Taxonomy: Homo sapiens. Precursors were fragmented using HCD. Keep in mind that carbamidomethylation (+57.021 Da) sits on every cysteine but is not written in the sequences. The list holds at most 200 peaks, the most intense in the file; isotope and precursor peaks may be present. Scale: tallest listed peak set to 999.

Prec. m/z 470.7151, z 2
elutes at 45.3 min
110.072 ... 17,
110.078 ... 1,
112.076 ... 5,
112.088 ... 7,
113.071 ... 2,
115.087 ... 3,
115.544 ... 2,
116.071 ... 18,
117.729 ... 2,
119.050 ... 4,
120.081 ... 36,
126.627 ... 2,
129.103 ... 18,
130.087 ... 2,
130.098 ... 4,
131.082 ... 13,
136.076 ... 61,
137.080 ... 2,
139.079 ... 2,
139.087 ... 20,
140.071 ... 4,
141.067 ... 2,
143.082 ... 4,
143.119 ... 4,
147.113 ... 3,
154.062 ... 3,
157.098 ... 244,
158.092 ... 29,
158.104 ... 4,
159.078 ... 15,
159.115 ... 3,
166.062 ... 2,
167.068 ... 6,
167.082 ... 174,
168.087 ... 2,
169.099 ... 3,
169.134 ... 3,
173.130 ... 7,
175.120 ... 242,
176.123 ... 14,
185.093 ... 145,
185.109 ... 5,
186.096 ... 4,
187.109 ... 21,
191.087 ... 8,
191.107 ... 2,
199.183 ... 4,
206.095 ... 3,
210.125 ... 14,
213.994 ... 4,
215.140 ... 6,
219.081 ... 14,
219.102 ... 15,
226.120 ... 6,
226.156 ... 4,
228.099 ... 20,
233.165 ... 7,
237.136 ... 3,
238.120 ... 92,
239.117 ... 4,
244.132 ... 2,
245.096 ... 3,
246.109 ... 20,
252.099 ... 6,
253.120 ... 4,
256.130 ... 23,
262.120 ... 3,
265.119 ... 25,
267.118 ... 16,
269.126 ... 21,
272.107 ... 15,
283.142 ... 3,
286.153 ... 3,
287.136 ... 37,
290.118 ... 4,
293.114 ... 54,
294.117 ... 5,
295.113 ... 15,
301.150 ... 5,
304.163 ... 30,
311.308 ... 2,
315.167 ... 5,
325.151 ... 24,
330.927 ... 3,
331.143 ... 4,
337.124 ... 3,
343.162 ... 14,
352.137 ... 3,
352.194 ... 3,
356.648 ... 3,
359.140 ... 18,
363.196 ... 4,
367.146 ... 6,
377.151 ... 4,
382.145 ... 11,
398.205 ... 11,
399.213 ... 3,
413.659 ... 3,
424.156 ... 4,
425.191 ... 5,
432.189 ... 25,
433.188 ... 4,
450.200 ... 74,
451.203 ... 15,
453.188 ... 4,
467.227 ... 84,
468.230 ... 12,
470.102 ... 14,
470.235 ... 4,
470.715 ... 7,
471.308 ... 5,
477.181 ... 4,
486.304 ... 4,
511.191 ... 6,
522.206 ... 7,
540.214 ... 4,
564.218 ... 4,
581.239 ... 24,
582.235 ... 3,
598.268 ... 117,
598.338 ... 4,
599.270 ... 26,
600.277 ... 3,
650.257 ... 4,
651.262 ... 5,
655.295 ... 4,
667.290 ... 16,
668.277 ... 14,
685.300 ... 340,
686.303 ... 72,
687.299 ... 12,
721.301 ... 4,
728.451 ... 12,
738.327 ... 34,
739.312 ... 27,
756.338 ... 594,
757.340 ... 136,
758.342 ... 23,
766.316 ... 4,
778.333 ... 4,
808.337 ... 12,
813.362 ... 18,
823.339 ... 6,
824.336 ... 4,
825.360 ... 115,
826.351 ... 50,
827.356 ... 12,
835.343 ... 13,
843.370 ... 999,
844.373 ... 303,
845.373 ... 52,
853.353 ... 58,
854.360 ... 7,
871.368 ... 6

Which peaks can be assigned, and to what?
175.120 → y1
304.163 → y2
467.227 → y3
598.268 → y4
685.300 → y5
756.338 → y6
843.370 → y7
185.093 → b2
256.130 → b3
343.162 → b4
766.316 → b7
158.092 → y1-NH3
286.153 → y2-H2O
287.136 → y2-NH3
450.200 → y3-NH3
581.239 → y4-NH3
667.290 → y5-H2O
668.277 → y5-NH3
738.327 → y6-H2O
739.312 → y6-NH3
825.360 → y7-H2O
826.351 → y7-NH3
167.082 → b2-H2O
238.120 → b3-H2O
325.151 → b4-H2O
157.098 → a2
315.167 → a4
470.715 → precursor++
131.082 → int SA-CO
141.067 → int SA-H2O
159.078 → int SA
191.087 → int SM-CO
219.081 → int SM
228.099 → int SAS-H2O
246.109 → int SAS
265.119 → int YE-CO
267.118 → int MY-CO
272.107 → int ASM-H2O
290.118 → int ASM
293.114 → int YE
295.113 → int MY
377.151 → int SASM
382.145 → int SMY
424.156 → int MYE
511.191 → int SMYE
112.088 → imm. R-NH3
136.076 → imm. Y
137.080 → imm. Y 13C
168.087 → b2-H2O 13C
176.123 → y1 13C
186.096 → b2 13C
294.117 → int YE 13C
451.203 → y3-NH3 13C
468.230 → y3 13C
599.270 → y4 13C
600.277 → y4 13C2
686.303 → y5 13C
757.340 → y6 13C
758.342 → y6 13C2
827.356 → y7-NH3 13C
844.373 → y7 13C
845.373 → y7 13C2

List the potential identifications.
1. PSASMYER, 0.99